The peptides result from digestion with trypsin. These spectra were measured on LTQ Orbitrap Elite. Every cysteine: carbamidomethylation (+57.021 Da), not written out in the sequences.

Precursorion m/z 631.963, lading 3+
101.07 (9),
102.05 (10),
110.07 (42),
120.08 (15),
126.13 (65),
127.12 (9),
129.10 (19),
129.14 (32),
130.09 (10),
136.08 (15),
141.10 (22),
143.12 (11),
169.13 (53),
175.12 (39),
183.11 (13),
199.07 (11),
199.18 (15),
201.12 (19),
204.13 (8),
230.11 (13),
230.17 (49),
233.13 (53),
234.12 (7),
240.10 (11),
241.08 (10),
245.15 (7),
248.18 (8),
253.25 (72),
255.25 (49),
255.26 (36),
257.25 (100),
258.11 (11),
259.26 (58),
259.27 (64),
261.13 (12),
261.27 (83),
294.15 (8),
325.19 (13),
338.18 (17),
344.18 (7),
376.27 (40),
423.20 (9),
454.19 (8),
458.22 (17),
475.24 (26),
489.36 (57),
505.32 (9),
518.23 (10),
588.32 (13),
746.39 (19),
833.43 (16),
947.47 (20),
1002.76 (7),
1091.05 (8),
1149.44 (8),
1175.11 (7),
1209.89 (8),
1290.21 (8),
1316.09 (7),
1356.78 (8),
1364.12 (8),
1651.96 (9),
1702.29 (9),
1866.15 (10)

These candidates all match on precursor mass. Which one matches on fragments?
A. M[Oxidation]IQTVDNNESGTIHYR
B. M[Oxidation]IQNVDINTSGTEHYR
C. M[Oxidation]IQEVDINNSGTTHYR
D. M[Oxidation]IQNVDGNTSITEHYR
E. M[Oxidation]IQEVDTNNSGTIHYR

E. Matched b and y ions: 7 for A, 4 for B, 5 for C, 4 for D and 9 for E.

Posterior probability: 99%
Ions assigned: 233.13 (a2), 110.07 (H immonium), 175.12 (y1), 475.24 (y3), 947.47 (y8), 746.39 (y6), 338.18 (y2), 458.22 (y3-NH3), 833.43 (y7), 136.08 (Y immonium), 588.32 (y4), 325.19 (b3-CH4SO), 261.13 (b2), 102.05 (E immonium), 518.23 (b4), 101.07 (Q immonium)